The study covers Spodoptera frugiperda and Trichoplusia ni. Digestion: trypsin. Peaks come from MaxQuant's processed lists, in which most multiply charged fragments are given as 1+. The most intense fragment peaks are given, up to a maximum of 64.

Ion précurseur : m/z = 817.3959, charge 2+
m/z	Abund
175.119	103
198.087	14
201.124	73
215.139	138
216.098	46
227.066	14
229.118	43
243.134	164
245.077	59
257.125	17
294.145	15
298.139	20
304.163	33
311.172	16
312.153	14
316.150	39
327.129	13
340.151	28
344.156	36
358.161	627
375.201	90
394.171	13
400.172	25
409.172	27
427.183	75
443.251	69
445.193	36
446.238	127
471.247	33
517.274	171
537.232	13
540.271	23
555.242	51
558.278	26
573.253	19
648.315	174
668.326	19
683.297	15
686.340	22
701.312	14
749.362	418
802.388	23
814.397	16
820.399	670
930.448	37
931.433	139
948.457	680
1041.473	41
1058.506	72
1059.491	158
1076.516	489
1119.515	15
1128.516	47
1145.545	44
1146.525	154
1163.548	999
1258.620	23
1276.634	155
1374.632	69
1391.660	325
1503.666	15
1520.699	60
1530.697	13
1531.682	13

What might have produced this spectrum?
IEDLSQQATMAAAER, 99%

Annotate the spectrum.
175.119 → y1
198.087 → internal SQ-H2O
201.124 → internal LS
215.139 → a2
216.098 → internal SQ
227.066 → internal ED-H2O
229.118 → internal DL
243.134 → b2
245.077 → internal ED
257.125 → internal QQ
298.139 → internal DLS-H2O
304.163 → y2
316.150 → internal DLS
340.151 → b3-H2O
344.156 → internal SQQ
358.161 → b3
375.201 → y3
443.251 → a4
445.193 → internal EDLS
446.238 → y4
471.247 → b4
517.274 → y5
540.271 → b5-H2O
558.278 → b5
648.315 → y6
668.326 → b6-H2O
686.340 → b6
749.362 → y7
802.388 → y8-H2O
814.397 → b7
820.399 → y8
930.448 → y9-H2O
931.433 → y9-NH3
948.457 → y9
1058.506 → y10-H2O
1059.491 → y10-NH3
1076.516 → y10
1145.545 → y11-H2O
1146.525 → y11-NH3
1163.548 → y11
1258.620 → y12-H2O
1276.634 → y12
1374.632 → y13-NH3
1391.660 → y13
1503.666 → y14-NH3
1520.699 → y14

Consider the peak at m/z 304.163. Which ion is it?
At m/z 304.163 the ion is y2, which denotes the last 2 residues (ER), charge 1+.

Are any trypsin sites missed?
Zero.

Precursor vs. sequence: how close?
Referenced to the computed m/z of 817.3961, the error is -0.3 ppm.

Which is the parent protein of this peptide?
Nascent polypeptide-associated complex subunit alpha (LOC118280025, A0A2H1W3F3, Spodoptera frugiperda), residues 121 to 135 (not unique: other genes encoding it, 1).